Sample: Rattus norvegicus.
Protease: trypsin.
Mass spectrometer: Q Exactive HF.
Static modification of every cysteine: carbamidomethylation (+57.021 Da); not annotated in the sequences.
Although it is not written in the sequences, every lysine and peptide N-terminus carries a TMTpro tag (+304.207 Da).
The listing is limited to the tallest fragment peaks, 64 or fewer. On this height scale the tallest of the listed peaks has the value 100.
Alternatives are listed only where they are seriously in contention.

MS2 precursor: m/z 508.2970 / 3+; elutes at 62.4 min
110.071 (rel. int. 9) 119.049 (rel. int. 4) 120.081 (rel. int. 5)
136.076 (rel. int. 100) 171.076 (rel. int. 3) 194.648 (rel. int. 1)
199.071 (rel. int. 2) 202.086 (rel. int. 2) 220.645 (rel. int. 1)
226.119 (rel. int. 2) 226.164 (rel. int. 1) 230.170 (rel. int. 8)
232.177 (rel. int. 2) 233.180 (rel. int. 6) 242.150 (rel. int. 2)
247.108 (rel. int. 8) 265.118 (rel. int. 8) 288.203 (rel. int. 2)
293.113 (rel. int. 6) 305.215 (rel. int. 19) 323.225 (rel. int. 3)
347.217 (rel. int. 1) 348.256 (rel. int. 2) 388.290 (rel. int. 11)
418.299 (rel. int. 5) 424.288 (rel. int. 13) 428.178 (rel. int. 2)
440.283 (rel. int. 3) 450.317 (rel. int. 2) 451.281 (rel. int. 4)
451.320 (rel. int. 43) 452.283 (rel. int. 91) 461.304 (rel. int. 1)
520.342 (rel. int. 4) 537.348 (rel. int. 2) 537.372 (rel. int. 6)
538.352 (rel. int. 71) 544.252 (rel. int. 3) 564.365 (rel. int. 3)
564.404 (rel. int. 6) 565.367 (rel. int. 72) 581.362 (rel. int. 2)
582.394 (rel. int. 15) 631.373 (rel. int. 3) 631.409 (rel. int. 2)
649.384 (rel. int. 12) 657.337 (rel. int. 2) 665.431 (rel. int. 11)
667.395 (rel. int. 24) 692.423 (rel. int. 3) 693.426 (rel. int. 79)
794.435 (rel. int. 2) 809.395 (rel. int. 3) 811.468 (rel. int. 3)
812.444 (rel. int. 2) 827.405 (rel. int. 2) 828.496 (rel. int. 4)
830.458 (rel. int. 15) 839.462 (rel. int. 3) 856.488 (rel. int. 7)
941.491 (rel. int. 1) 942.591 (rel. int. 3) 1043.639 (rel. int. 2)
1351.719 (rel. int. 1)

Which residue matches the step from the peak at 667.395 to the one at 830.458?
The interval measures 163.063 and matches tyrosine (Y), residue mass 163.063.

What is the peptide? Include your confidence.
FLQYESK
Est. probability: 99%

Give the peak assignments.
136.076,imm Y
452.283,b1
693.426,b3
565.367,b2
538.352,y2
451.320,y1
667.395,y3
305.215,cleaved tag
830.458,y4
424.288,a1
649.384,y3-H2O
665.431,a3
265.118,internal-YE-CO
856.488,b4
537.372,a2
293.113,internal-YE
120.081,imm F
828.496,a4
520.342,y2-H2O
839.462,b4-NH3
812.444,y4-H2O
242.150,internal-LQ
941.491,y5-NH3
226.164,y1++